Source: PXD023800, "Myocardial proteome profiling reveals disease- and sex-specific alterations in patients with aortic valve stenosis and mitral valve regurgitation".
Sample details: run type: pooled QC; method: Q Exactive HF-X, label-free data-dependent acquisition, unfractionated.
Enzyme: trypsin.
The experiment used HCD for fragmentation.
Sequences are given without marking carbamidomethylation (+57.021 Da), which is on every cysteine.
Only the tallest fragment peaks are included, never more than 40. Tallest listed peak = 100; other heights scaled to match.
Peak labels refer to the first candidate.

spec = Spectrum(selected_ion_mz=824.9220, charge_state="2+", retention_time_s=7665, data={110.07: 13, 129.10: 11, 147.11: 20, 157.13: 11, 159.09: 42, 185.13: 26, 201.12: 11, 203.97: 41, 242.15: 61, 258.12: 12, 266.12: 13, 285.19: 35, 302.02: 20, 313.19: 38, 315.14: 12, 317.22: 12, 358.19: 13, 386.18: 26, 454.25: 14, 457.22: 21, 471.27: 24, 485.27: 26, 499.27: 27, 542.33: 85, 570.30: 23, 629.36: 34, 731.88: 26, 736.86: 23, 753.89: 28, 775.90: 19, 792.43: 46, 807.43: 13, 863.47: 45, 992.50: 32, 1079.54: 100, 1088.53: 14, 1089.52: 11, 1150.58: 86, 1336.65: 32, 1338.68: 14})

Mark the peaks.
147.11 is y1+ +K; 317.22 is y3+ +GL; 542.33 is y5+ +PQ; 629.36 is y6+ +S; 792.43 is y7+ +Y; 863.47 is y8+ +A; 992.50 is y9+ +E; 1079.54 is y10+ +S; 1150.58 is y11+ +A; 1336.65 is y12+ +W; 185.13 is b2+ +LA; 242.15 is b3+ +G; 313.19 is b4+ +A; 499.27 is b5+ +W; 570.30 is b6+ +A; 129.10 is y1-H2O+; 157.13 is a2+; 285.19 is a4+; 471.27 is a5+; 258.12 is int AW; 315.14 is int GAW; 386.18 is int AGAW; 159.09 is immonium W

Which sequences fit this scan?
LAGAWASEAYSPQGLK - 0.99

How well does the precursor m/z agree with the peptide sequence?
Using the theoretical m/z of 824.9201, one obtains an error of +2.3 ppm.

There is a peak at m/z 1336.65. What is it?
The signal at m/z 1336.65 corresponds to y12+, namely the last 12 residues (WASEAYSPQGLK), charge 1+.